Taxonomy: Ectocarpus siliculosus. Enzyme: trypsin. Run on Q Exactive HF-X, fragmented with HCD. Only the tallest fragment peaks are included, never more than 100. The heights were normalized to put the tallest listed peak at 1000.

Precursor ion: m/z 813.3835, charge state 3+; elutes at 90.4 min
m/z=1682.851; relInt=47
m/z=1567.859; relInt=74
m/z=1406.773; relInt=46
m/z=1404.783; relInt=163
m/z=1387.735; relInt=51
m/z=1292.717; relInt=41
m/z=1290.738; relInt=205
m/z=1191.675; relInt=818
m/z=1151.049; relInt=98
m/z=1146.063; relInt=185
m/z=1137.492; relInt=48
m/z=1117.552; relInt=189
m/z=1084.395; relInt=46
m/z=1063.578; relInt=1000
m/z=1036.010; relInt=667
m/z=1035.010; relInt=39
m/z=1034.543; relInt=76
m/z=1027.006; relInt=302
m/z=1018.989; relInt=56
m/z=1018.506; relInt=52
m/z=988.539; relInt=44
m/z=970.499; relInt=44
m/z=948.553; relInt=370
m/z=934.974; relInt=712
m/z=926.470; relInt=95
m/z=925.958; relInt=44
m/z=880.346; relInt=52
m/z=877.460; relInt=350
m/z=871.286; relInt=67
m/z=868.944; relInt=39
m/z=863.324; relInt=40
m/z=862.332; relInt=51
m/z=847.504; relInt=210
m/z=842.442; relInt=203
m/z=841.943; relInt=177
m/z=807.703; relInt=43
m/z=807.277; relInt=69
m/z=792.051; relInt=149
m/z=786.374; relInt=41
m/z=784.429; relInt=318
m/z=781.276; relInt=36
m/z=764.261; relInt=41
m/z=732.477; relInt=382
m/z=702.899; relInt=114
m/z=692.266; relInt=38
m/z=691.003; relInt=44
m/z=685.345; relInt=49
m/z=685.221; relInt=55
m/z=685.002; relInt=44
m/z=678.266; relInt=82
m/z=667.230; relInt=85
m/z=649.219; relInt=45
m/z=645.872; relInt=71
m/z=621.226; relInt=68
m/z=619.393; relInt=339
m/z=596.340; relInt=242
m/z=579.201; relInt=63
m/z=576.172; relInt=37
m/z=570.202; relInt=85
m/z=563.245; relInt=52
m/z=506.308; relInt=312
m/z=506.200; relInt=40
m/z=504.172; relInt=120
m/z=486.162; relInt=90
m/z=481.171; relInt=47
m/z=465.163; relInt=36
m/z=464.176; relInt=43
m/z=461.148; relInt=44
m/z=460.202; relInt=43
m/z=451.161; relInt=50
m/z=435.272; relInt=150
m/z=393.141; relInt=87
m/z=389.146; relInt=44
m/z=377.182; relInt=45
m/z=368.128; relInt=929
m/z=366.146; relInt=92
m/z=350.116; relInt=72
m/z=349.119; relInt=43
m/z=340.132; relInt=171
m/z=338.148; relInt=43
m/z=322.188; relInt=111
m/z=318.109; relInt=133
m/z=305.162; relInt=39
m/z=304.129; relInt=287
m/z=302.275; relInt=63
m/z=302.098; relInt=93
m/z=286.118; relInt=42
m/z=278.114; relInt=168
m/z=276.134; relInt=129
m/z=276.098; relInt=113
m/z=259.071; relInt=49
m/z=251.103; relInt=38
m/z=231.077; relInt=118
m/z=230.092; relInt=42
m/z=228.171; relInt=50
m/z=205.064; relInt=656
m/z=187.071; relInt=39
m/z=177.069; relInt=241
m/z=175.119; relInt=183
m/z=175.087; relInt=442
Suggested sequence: M[Oxidation]GYW[Oxidation]DADYNVKDTDILALFR [good]
Elemental formula: C110H160N26O35S | Mass error: +1.1 ppm | Share of listed intensity explained: 80% | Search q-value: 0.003 | Organism: Ectocarpus siliculosus
Annotation: y1 175.119 | a2 177.069 | internal DA 187.071 | b2 205.064 | internal VK 228.171 | internal YN 278.114 | internal DAD 302.098 | b3-CH4SO 304.129 | y2-NH3 305.162 | internal W[Oxidation]D 318.109 | y2 322.188 | internal YW[Oxidation]-CO 338.148 | a3 340.132 | b3-H2O 350.116 | internal YW[Oxidation] 366.146 | b3 368.128 | internal YNV 377.182 | internal W[Oxidation]DA 389.146 | internal DYN 393.141 | y3 435.272 | internal KDTD 460.202 | internal ADYN 464.176 | internal DADY 465.163 | internal YW[Oxidation]D 481.171 | internal W[Oxidation]DAD 504.172 | b4-CH4SO 506.200 | y4 506.308 | b4 570.202 | y10(2+) 596.340 | y5 619.393 | y11(2+) 645.872 | b6-CH4SO 692.266 | y12(2+) 702.899 | y6 732.477 | y13(2+) 784.429 | parent-CH4SO(3+) 792.051 | parent-NH3(3+) 807.703 | y14(2+) 841.943 | y14(2+) 13C 842.442 | y7 847.504 | y15-NH3(2+) 868.944 | b7 871.286 | y15(2+) 877.460 | y16(2+) 934.974 | y8 948.553 | y17-H2O(2+) 1027.006 | y17(2+) 1036.010 | y9 1063.578 | b9-CH4SO 1084.395 | y18(2+) 1117.552 | y19(2+) 1146.063 | y10 1191.675 | y11 1290.738 | y12 1404.783 | y13 1567.859